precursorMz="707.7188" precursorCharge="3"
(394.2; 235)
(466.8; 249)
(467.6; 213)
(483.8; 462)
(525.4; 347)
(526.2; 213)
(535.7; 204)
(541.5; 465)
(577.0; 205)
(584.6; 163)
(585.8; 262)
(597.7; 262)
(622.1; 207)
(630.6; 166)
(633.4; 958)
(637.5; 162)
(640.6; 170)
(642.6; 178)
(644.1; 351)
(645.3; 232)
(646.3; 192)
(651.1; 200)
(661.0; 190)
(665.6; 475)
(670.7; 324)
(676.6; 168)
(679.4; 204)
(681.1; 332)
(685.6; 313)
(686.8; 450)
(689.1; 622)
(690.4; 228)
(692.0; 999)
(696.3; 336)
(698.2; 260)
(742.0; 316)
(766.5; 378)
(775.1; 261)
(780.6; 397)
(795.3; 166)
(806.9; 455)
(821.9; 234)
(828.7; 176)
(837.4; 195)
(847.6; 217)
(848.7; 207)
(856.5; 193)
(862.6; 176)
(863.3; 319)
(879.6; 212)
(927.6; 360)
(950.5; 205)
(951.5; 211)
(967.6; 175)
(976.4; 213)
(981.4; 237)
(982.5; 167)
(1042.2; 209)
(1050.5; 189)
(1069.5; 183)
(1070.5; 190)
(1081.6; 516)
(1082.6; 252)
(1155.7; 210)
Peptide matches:
- AVEKLSVEALN[Deamidated]SLTGEFKGK | fairly high
Error: -0.9 ppm; Cleavages seen: 11 of 19; Taxon: Mus musculus; Precursor neutral mass: 2120.135 Da
Fragment assignments:
y(6)	665.6
y(7)	766.5
y(8)	879.6
y(10)	1081.6
y(12)++	633.4
y(13)++	698.2
y(16)++	847.6
y(18)++	976.4
b(8)	856.5
b(9)	927.6
b(11)	1155.7
b(12)++	622.1
b(16)++	821.9
y(8)-NH3	862.6
b(5) or y(10)++	541.5
y(10) 13C	1082.6

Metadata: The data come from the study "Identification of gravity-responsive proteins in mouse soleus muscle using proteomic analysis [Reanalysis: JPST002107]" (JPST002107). The sample derives from Mus musculus. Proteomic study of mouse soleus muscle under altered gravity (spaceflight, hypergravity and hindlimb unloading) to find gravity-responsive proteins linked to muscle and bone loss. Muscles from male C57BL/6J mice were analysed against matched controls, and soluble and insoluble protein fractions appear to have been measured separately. The proteins were cleaved with trypsin. Instrument = LTQ Orbitrap Elite; fragmentation = CID. Fragment m/z values are accurate only to about 0.5.